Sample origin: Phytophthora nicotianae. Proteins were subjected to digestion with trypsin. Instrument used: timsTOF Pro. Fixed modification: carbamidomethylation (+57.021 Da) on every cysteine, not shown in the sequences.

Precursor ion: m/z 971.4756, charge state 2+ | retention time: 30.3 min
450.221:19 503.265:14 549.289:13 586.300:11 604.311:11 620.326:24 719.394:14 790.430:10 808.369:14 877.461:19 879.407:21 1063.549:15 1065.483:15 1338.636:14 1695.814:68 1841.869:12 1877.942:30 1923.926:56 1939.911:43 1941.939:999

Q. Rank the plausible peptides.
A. VFGAGATGM[Oxidation]AWSAVAVSESK
Assignment confidence: firm
Other contenders: -

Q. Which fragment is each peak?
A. 1941.939 precursor, 1695.814 y_18, 620.326 y_6, 879.407 b_10, 450.221 y_4, 877.461 y_9, 1063.549 y_10, 1065.483 b_11, 503.265 b_6, 1338.636 y_13, 808.369 b_9, 719.394 y_7, 549.289 y_5, 604.311 b_7, 586.300 b_7-H2O, 790.430 y_8

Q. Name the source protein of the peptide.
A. Uncharacterized protein (AM587_10004340, A0A0W8CW84), residues 2782 to 2801 (shared; other genes: 4).

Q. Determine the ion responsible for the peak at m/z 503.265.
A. The annotation at m/z 503.265 is b_6, which stands for the first 6 residues (VFGAGA), charge 1+.